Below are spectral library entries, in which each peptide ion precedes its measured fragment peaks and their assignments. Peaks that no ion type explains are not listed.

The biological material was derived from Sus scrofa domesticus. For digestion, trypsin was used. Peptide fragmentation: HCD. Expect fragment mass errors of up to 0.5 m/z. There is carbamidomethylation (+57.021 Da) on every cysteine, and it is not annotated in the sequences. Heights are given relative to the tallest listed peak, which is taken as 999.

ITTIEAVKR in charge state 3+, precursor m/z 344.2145
157.07	103	y_1-H2O+
175.14	475	y_1+
187.17	744	a_2+
197.13	40	b_2-H2O+
215.14	177	b_2+
237.24	40	y_4++
286.20	65	y_2-NH3+
292.85	82	y_5-H2O++
298.16	66	b_3-H2O+
303.22	99	y_2+
358.36	135	y_6++
402.32	121	y_3+
408.95	80	y_7++
459.44	52	y_8++
473.28	418	y_4+
474.25	85	y_4+ iso1
584.33	92	y_5-H2O+
602.40	999	y_5+
603.35	225	y_5+ iso1
715.43	406	y_6+
716.43	121	y_6+ iso1
816.51	42	y_7+
Probability correct: 0.99

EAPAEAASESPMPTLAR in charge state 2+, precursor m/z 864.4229
175.10	324	y_1+
201.19	242	b_2+
270.19	238	a_3+
280.14	206	b_3-H2O+
298.19	664	b_3+
341.15	238	a_4+ or y_3-H2O+
369.16	592	b_4+
370.07	147	b_4+ iso1
551.16	241	b_6-H2O+
557.35	451	y_5+
688.39	259	y_6+
785.47	707	y_7+
786.49	291	y_7+ iso1
855.70	296	precursor-H2O++
856.34	243	b_9+
857.16	146	b_9+ iso1
872.44	766	y_8+
873.46	304	y_8+ iso1
1001.51	511	y_9+
1002.45	224	y_9+ iso1
1088.53	999	y_10+
1089.58	574	y_10+ iso1
1159.64	712	y_11+
1160.59	522	y_11+ iso1
1230.60	556	y_12+
1231.64	257	y_12+ iso1
Probability correct: 0.99

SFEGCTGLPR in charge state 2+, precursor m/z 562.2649
175.08	74	y_1+
207.18	999	a_2+
235.15	364	b_2+
255.11	50	y_2-NH3+
263.12	95	y_5-H2O++
272.16	258	y_2+
364.09	51	b_3+
385.15	38	y_3+
442.21	151	y_4+
543.28	175	y_5+
703.28	100	y_6+
704.35	46	y_6+ iso1
760.37	476	y_7+
761.34	183	y_7+ iso1
871.35	81	y_8-H2O+
889.36	582	y_8+
890.37	326	y_8+ iso1
Probability correct: 0.99

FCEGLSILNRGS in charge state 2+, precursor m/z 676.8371
280.20	239	a_2+
308.11	598	b_2+
319.18	130	y_3+
433.26	313	y_4+
437.10	219	b_3+
546.40	541	y_5+
547.28	127	y_5+ iso1
579.21	124	a_5+
659.40	705	y_6+
660.34	135	y_6+ iso1
667.69	133	precursor-H2O++
746.36	992	y_7+
747.46	139	y_7+ iso1
859.47	148	y_8+
916.46	944	y_9+
917.44	203	y_9+ iso1
1027.55	181	y_10-H2O+
1045.57	999	y_10+
1046.63	414	y_10+ iso1
1205.64	161	y_11+
Probability correct: 0.99

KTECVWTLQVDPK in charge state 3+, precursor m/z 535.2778
129.13	143	y_1-H2O+
147.09	75	y_1+
159.09	368	W immonium
226.17	116	y_2-H2O+
244.15	999	y_2+
359.06	182	y_3+ or b_3+
458.26	99	y_4+
519.16	133	b_4+
568.26	71	y_5-H2O+
586.26	219	y_5+
587.27	99	y_5+ iso1
590.29	69	a_5+
618.24	271	b_5+
619.24	99	b_5+ iso1
699.41	203	y_6+
700.41	87	y_6+ iso1
800.47	230	y_7+
801.39	101	y_7+ iso1
804.33	93	b_6+
805.32	41	b_6+ iso1
887.31	77	b_7-H2O+
905.40	99	b_7+
906.43	64	b_7+ iso1
Probability correct: 0.99